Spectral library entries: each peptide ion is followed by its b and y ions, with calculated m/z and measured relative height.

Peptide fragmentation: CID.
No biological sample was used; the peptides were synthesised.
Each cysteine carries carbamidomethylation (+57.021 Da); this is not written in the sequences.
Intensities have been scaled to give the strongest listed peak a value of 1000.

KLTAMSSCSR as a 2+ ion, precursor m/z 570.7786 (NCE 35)
(899.371,1000) = y8
(1012.455,505) = y9
(727.286,347) = y6
(596.246,346) = y5
(798.323,320) = y7
(509.214,126) = y4
(545.312,117) = b5
(242.186,101) = b2
(506.731,57) = y9(2+)
(414.271,55) = b4
(632.344,38) = b6
(343.234,36) = b3
(422.182,30) = y3
(966.438,21) = b9
(879.406,18) = b8
(262.151,18) = y2
(719.376,15) = b7
(175.119,13) = y1
(450.189,10) = y8(2+)
(399.665,9) = y7(2+)
(364.147,6) = y6(2+)
(440.207,4) = b8(2+)
(273.159,3) = b5(2+)
(360.191,1) = b7(2+)

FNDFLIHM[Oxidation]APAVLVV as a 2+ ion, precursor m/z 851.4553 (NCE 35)
(792.916,1000) = b14(2+)
(743.382,958) = b13(2+)
(686.840,417) = b12(2+)
(1372.672,135) = b12
(1105.514,123) = b9
(637.298,54) = b5
(637.305,54) = b11(2+)
(597.397,52) = y6
(952.528,34) = y9
(720.900,30) = y13(2+)
(1273.603,30) = b11
(1485.756,29) = b13
(750.382,20) = b6
(330.239,16) = y3
(663.386,16) = y12(2+)
(1065.613,12) = y10
(524.214,12) = b4
(377.146,9) = b3
(1034.476,8) = b8
(887.441,7) = b7
(1178.697,6) = y11
(815.470,5) = y8
(601.787,5) = b10(2+)
(1202.566,5) = b10
(429.307,4) = y4
(668.434,3) = y7
(1325.765,2) = y12
(1440.792,2) = y13
(262.119,2) = b2
(553.260,2) = b9(2+)
(500.344,1) = y5
(444.224,1) = b7(2+)
(1584.824,1) = b14

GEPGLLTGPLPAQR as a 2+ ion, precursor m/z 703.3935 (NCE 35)
(610.362,1000) = y12(2+)
(738.426,194) = y7
(839.473,178) = y8
(567.314,121) = b6
(668.361,121) = b7
(681.404,112) = y6
(471.267,108) = y4
(952.557,94) = y9
(935.520,89) = b10
(725.383,68) = b8
(454.230,46) = b5
(1103.609,11) = b12
(1219.716,11) = y12
(1231.668,9) = b13
(303.178,6) = y2
(1065.641,6) = y10
(1122.663,5) = y11
(822.436,4) = b9
(1032.572,3) = b11
(341.146,2) = b4
(284.124,2) = b3
(374.215,1) = y3
(584.352,1) = y5
(533.324,1) = y10(2+)
(420.240,1) = y8(2+)
(369.716,1) = y7(2+)

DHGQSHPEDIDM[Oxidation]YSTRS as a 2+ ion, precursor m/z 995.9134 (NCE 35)
(938.400,1000) = y16(2+)
(1329.563,438) = y11
(869.870,281) = y15(2+)
(760.329,208) = y6
(1231.497,182) = b11
(662.264,151) = b6
(943.392,101) = b16(2+)
(888.359,79) = b8
(1116.470,75) = b10
(1232.510,60) = y10
(875.356,60) = y7
(1003.386,55) = b9
(1466.622,53) = y12
(1103.467,48) = y9
(1553.654,47) = y13
(988.440,37) = y8
(525.205,34) = b5
(438.173,27) = b4
(616.252,24) = b11(2+)
(841.360,23) = y14(2+)
(613.294,22) = y5
(450.231,20) = y4
(1541.596,13) = b13
(1738.734,12) = y15
(777.330,11) = y13(2+)
(1378.533,10) = b12
(759.317,10) = b7
(865.342,9) = b15(2+)
(310.115,8) = b3
(733.814,8) = y12(2+)
(363.199,6) = y3
(814.818,4) = b14(2+)
(1681.712,4) = y14
(665.285,3) = y11(2+)
(1628.628,3) = b14
(1729.676,2) = b15
(689.770,2) = b12(2+)
(552.237,1) = y9(2+)
(502.197,1) = b9(2+)

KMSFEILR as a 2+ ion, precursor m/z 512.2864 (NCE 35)
(764.430,1000) = y6
(895.471,971) = y7
(677.398,128) = y5
(401.287,94) = y3
(530.330,70) = y4
(260.143,56) = b2
(849.454,53) = b7
(175.119,33) = y1
(623.286,32) = b5
(288.203,25) = y2
(736.370,24) = b6
(347.175,14) = b3
(448.239,13) = y7(2+)
(312.147,4) = b5(2+)
(339.203,4) = y5(2+)
(425.231,3) = b7(2+)
(382.719,2) = y6(2+)
(368.689,2) = b6(2+)

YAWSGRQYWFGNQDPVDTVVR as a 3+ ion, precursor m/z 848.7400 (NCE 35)
(785.452,1000) = y7
(880.384,672) = b14(2+)
(900.479,547) = y8
(673.839,410) = y12(2+)
(822.871,388) = b13(2+)
(1062.516,286) = y18(2+)
(1198.543,259) = b9
(1199.601,255) = y11
(1155.556,210) = y19(2+)
(1028.537,185) = y9
(1012.464,182) = b8
(1019.000,176) = y17(2+)
(758.841,153) = b12(2+)
(589.330,150) = y5
(1136.016,149) = b19(2+)
(474.303,136) = y4
(688.399,135) = y6
(1346.670,132) = y12
(1345.611,126) = b10
(1035.958,122) = b17(2+)
(1142.580,120) = y10
(1185.551,120) = b20(2+)
(721.342,107) = b6
(978.445,106) = b16(2+)
(701.820,91) = b11(2+)
(565.241,89) = b5
(912.439,89) = y15(2+)
(928.911,88) = b15(2+)
(1086.482,86) = b18(2+)
(421.187,79) = b3
(600.304,78) = y11(2+)
(373.256,76) = y3
(1191.075,68) = y20(2+)
(508.219,61) = b4
(599.775,59) = b9(2+)
(1402.633,55) = b11
(990.490,44) = y16(2+)
(1516.676,32) = b12
(274.187,29) = y2
(361.174,28) = b6(2+)
(1759.761,27) = b14
(1532.749,24) = y13
(425.204,16) = b7(2+)
(295.169,16) = y5(2+)

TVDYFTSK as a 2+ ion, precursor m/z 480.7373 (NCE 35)
(760.351,1000) = y6
(201.123,205) = b2
(645.324,52) = y5
(316.150,34) = b3
(335.193,11) = y3
(814.362,9) = b7
(859.420,8) = y7
(626.282,8) = b5
(430.213,7) = y7(2+)
(234.145,6) = y2
(727.330,4) = b6
(147.113,4) = y1

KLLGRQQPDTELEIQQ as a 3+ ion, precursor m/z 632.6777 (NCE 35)
(875.478,1000) = b15(2+)
(811.449,330) = b14(2+)
(754.907,166) = b13(2+)
(690.386,27) = b12(2+)
(275.135,16) = y2
(388.219,10) = y3
(242.186,7) = b2
(518.799,6) = b9(2+)
(884.465,6) = y15(2+)
(517.262,5) = y4
(860.436,5) = y7
(412.759,4) = b7(2+)
(1036.590,4) = b9
(568.393,3) = b5
(569.322,3) = b10(2+)
(824.510,2) = b7
(827.923,2) = y14(2+)
(696.452,2) = b6
(1072.516,1) = y9
(355.270,1) = b3
(759.388,1) = y6
(461.285,1) = b8(2+)
(1137.637,1) = b10
(348.729,1) = b6(2+)
(633.844,1) = b11(2+)

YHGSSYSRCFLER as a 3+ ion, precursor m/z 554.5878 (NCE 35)
(681.317,1000) = y11(2+)
(301.130,201) = b2
(652.806,53) = y10(2+)
(749.846,26) = y12(2+)
(744.322,24) = b12(2+)
(484.243,16) = y7(2+)
(609.290,14) = y9(2+)
(549.725,12) = b9(2+)
(175.119,11) = y1
(358.151,11) = b3
(565.774,7) = y8(2+)
(532.215,7) = b5
(724.345,6) = y5
(679.801,6) = b11(2+)
(469.709,5) = b8(2+)
(445.183,4) = b4
(417.246,3) = y3
(304.162,3) = y2
(695.278,3) = b6
(564.314,2) = y4
(440.727,2) = y6(2+)
(623.259,2) = b10(2+)
(880.446,1) = y6
(223.095,1) = b4(2+)
(967.478,1) = y7
(391.659,1) = b7(2+)
(209.126,1) = y3(2+)
(938.411,1) = b8
(1130.541,1) = y8
(1245.511,1) = b10
(1361.627,1) = y11

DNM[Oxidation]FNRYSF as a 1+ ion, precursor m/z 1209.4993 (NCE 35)
(1094.472,1000) = y8
(980.429,39) = y7
(1044.420,38) = b8
(794.325,31) = b6
(833.394,29) = y6
(957.388,15) = b7
(572.283,7) = y4
(686.326,7) = y5
(638.224,2) = b5
(524.181,2) = b4
(377.113,2) = b3
(416.182,1) = y3

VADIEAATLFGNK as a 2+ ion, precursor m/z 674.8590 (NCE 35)
(950.494,1000) = y9
(821.452,855) = y8
(465.246,688) = y4
(750.414,680) = y7
(679.377,558) = y6
(599.304,396) = b6
(1031.541,351) = b10
(528.266,337) = b5
(578.330,332) = y5
(1178.605,314) = y11
(318.177,298) = y3
(884.472,281) = b9
(286.140,263) = b3
(399.224,158) = b4
(771.388,149) = b8
(1063.578,148) = y10
(1202.605,74) = b12
(1088.562,70) = b11
(625.325,62) = y12(2+)
(261.156,44) = y2
(589.806,40) = y11(2+)
(1249.642,27) = y12
(411.229,23) = y8(2+)
(532.293,19) = y10(2+)
(475.751,8) = y9(2+)
(340.192,5) = y6(2+)
(375.711,1) = y7(2+)